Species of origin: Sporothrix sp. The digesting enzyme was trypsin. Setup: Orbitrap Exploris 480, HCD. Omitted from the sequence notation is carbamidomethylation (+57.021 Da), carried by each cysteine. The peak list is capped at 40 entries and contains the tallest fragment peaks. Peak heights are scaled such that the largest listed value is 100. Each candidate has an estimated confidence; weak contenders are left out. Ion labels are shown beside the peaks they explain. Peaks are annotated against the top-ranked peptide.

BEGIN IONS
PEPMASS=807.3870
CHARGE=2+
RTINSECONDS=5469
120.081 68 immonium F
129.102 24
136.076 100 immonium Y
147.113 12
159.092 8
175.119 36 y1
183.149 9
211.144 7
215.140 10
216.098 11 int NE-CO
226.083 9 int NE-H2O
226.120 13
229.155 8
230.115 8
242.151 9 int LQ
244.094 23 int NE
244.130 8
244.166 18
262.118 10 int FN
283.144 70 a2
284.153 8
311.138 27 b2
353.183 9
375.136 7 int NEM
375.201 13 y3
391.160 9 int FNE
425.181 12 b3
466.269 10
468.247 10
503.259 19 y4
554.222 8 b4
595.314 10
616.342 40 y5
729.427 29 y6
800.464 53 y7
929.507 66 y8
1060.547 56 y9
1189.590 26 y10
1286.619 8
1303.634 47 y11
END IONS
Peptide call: YFNEMEAILQAER
Match confidence: 99%
Modifications: none; Error: +2.4 ppm; Bonds covered: 10 of 12; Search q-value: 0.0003; Residues the ladder does not order: Y1-F2, A11-E12